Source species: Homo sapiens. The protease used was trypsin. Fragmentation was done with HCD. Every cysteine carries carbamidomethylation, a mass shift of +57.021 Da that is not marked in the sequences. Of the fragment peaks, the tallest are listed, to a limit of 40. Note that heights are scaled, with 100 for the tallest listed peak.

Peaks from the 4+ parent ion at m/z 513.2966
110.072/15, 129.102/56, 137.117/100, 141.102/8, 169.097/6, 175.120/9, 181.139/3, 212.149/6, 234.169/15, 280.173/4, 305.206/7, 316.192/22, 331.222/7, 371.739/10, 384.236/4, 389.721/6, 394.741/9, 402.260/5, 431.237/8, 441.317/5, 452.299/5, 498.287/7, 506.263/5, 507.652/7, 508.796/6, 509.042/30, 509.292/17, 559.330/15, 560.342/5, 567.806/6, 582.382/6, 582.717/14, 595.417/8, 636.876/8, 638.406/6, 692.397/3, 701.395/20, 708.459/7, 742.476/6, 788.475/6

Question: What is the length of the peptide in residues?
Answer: The peptide is 16 residues long.

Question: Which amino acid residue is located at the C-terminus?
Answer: Residue: arginine (R).

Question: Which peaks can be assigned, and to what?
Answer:
175.120 → y1
431.237 → y3
559.330 → y4
280.173 → y4++
788.475 → y6
394.741 → y6++
636.876 → y10++
701.395 → y11++
384.236 → b3
389.721 → b6++
567.806 → b9++
692.397 → y11-H2O++
316.192 → b5-H2O++
508.796 → p-H2O++++
509.042 → p-NH3++++
110.072 → H immonium
509.292 → p-NH3++++ 13C

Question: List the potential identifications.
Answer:
* RLNKHEENLKTKKQQR (confident)

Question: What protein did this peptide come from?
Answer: Large ribosomal subunit protein uL29 (RPL35, P42766), residues 94 to 109.

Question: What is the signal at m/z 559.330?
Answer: mz=559.330; ion=y4; description=the last 4 residues (KQQR), charge 1+

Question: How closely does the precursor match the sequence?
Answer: Taking 513.2962 as the calculated m/z, the error equals +0.8 ppm.

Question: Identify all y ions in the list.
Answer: y1, y3, y4, y6, y10 and y11.